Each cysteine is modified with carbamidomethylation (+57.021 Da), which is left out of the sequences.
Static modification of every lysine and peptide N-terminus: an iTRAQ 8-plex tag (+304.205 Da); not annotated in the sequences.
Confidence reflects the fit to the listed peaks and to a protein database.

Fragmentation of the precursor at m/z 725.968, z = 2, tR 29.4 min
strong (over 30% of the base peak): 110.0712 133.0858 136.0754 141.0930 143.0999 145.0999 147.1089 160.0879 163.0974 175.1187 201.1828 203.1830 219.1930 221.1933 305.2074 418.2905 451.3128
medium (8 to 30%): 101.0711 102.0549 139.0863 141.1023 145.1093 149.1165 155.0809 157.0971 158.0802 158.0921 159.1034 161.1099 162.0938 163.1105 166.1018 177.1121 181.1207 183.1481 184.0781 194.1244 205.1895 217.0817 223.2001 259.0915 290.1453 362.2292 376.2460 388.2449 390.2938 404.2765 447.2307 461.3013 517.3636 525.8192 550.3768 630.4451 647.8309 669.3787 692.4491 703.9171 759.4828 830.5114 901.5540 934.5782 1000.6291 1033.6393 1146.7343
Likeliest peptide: IVLEAAVK 90%
PTMs: only the fixed ones
Share of listed intensity explained: 20%
Bonds covered: 7 of 7
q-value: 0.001
Observed mass: 1449.921 Da
Residues the ladder does not order: none
Fragment annotation: 102.05 is immonium E, 305.21 is intact tag, 390.29 is a1, 418.29 is b1, 451.31 is y1, 517.36 is b2, 550.38 is y2, 630.45 is b3, 692.45 is y4, 759.48 is b4, 830.51 is b5, 901.55 is b6, 934.58 is y6, 1000.63 is b7, 1033.64 is y7

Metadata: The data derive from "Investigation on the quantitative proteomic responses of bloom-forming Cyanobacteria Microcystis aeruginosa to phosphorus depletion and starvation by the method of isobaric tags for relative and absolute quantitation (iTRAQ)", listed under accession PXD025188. The biological material was derived from Microcystis aeruginosa. The study asks how phosphorus limitation changes the proteome of the bloom-forming cyanobacterium Microcystis aeruginosa FACHB-905 and its microcystin production. Cultures were grown for 7 days at 5.4, 0.054 or 0 mg/L phosphorus, and biological replicates were combined in one 8-plex iTRAQ experiment. The runs are the 15 SCX fractions of that single labelled mixture. The protease used was trypsin. Tandem mass spectra were obtained on Q Exactive HF by means of HCD fragmentation.